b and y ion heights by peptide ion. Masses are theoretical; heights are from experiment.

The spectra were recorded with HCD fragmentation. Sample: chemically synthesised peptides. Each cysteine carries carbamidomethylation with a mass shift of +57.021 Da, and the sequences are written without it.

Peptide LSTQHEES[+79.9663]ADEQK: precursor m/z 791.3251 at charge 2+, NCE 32
#1 147.113 : 100 <y1>
#2 275.171 : 56 <y2>
#3 404.214 : 56 <y3>
#4 567.289 : 62 <b5>
#5 576.714 : 33 <y9++>
#6 590.278 : 37 <y5>
#7 691.267 : 60 <y11++>
#8 696.331 : 37 <b6>
#9 734.783 : 44 <y12++>
#10 825.374 : 31 <b7>
#11 1152.421 : 40 <y9>
#12 1178.436 : 32 <b10>
#13 1307.479 : 44 <b11>

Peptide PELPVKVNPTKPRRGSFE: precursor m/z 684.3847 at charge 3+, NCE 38
#1 148.060 : 15 <y1>
#2 227.103 : 100 <b2>
#3 295.129 : 3 <y2>
#4 340.187 : 9 <b3>
#5 488.770 : 3 <y8++>
#6 587.820 : 9 <y10++>
#7 595.283 : 5 <y5>
#8 644.841 : 12 <y11++>
#9 694.376 : 24 <y12++>
#10 758.423 : 38 <y13++>
#11 807.957 : 22 <y14++>
#12 856.484 : 76 <y15++>
#13 913.026 : 12 <y16++>
#14 977.547 : 6 <y17++>
#15 1174.633 : 5 <y10>
#16 1288.676 : 4 <y11>

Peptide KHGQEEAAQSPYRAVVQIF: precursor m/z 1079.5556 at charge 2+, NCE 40
#1 166.086 : 29 <y1>
#2 266.161 : 100 <b2>
#3 279.170 : 10 <y2>
#4 323.183 : 24 <b3>
#5 451.241 : 10 <b4>
#6 580.284 : 14 <b5>
#7 709.326 : 14 <b6>
#8 741.858 : 10 <b13++>
#9 777.376 : 10 <b14++>
#10 780.363 : 14 <b7>
#11 826.911 : 14 <b15++>
#12 832.504 : 14 <y7>
#13 876.445 : 24 <b16++>
#14 940.474 : 10 <b17++>
#15 979.459 : 10 <b9>
#16 1066.491 : 14 <b10>
#17 1092.620 : 62 <y9>
#18 1179.652 : 43 <y10>
#19 1307.711 : 19 <y11>
#20 1378.748 : 24 <y12>
#21 1449.785 : 19 <y13>

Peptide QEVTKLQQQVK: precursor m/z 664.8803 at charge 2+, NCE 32
#1 147.113 : 40 <y1>
#2 246.181 : 36 <y2>
#3 258.108 : 76 <b2>
#4 357.177 : 32 <b3>
#5 374.240 : 16 <y3>
#6 436.272 : 20 <y7++>
#7 458.225 : 8 <b4>
#8 478.264 : 8 <b8++>
#9 486.795 : 28 <y8++>
#10 502.298 : 28 <y4>
#11 536.330 : 32 <y9++>
#12 542.293 : 4 <b9++>
#13 600.851 : 16 <y10++>
#14 630.357 : 52 <y5>
#15 699.404 : 12 <b6>
#16 743.441 : 100 <y6>
#17 827.462 : 12 <b7>
#18 871.536 : 52 <y7>
#19 972.584 : 92 <y8>
#20 1071.652 : 56 <y9>
#21 1200.695 : 4 <y10>

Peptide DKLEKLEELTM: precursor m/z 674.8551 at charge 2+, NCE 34
#1 150.058 : 57 <y1>
#2 244.129 : 31 <b2>
#3 251.106 : 100 <y2>
#4 357.213 : 22 <b3>
#5 364.190 : 5 <y3>
#6 428.742 : 2 <b7++>
#7 486.256 : 21 <b4>
#8 493.264 : 9 <b8++>
#9 549.806 : 7 <b9++>
#10 600.330 : 8 <b10++>
#11 614.351 : 12 <b5>
#12 617.342 : 2 <y10++>
#13 727.435 : 11 <b6>
#14 856.477 : 13 <b7>
#15 863.454 : 4 <y7>
#16 985.520 : 19 <b8>
#17 992.497 : 5 <y8>
#18 1098.604 : 24 <b9>
#19 1105.581 : 6 <y9>
#20 1199.652 : 4 <b10>

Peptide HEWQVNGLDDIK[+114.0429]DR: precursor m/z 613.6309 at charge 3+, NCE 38
#1 175.119 : 72 <y1>
#2 267.109 : 56 <b2>
#3 290.146 : 24 <y2>
#4 291.127 : 13 <b4++>
#5 426.193 : 24 <b7++>
#6 453.188 : 25 <b3>
#7 532.284 : 68 <y3>
#8 581.247 : 83 <b4>
#9 645.368 : 58 <y4>
#10 680.315 : 37 <b5>
#11 760.395 : 63 <y5>
#12 794.358 : 11 <b6>
#13 851.379 : 34 <b7>
#14 875.422 : 100 <y6>
#15 1045.527 : 21 <y8>
#16 1159.570 : 18 <y9>

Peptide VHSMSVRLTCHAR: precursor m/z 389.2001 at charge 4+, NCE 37
#1 175.119 : 100 <y1>
#2 192.111 : 14 <y3++>
#3 237.135 : 28 <b2>
#4 246.156 : 61 <y2>
#5 304.169 : 3 <b8+++>
#6 324.167 : 3 <b3>
#7 367.198 : 7 <y9+++>
#8 379.192 : 4 <y6++>
#9 383.215 : 30 <y3>
#10 399.208 : 4 <b7++>
#11 457.243 : 9 <y7++>
#12 506.777 : 10 <y8++>
#13 543.246 : 13 <y4>
#14 550.293 : 94 <y9++>
#15 586.289 : 3 <b10++>
#16 615.813 : 19 <y10++>
#17 644.293 : 21 <y5>
#18 659.329 : 14 <y11++>
#19 757.377 : 24 <y6>

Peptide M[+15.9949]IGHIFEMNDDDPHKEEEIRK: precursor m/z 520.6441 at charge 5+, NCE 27
#1 147.113 : 3 <y1>
#2 208.653 : 1 <y3++>
#3 261.127 : 2 <b2>
#4 273.174 : 1 <y4++>
#5 337.695 : 1 <y5++>
#6 356.865 : 2 <y8+++>
#7 389.216 : 100 <y9+++>
#8 416.298 : 2 <y3>
#9 422.705 : 3 <b7++>
#10 427.558 : 6 <y10+++>
#11 455.207 : 6 <b4>
#12 465.900 : 7 <y11+++>
#13 466.264 : 5 <y7++>
#14 504.243 : 12 <y12+++>
#15 534.793 : 12 <y8++>
#16 542.257 : 11 <y13+++>
#17 545.341 : 2 <y4>
#18 568.291 : 4 <b5>
#19 583.320 : 28 <y9++>
#20 585.937 : 8 <y14+++>
#21 628.951 : 3 <y15+++>
#22 640.833 : 4 <y10++>
#23 674.383 : 2 <y5>
#24 677.974 : 3 <y16+++>
#25 698.347 : 7 <y11++>
#26 715.360 : 3 <b6>
#27 717.787 : 1 <b12++>
#28 755.860 : 7 <y12++>
#29 761.355 : 2 <y18+++>
#30 780.362 : 1 <y19+++>
#31 803.426 : 2 <y6>
#32 812.882 : 13 <y13++>
#33 818.367 : 1 <b20+++>
#34 844.402 : 5 <b7>
#35 878.402 : 5 <y14++>
#36 931.521 : 1 <y7>
#37 975.443 : 3 <b8>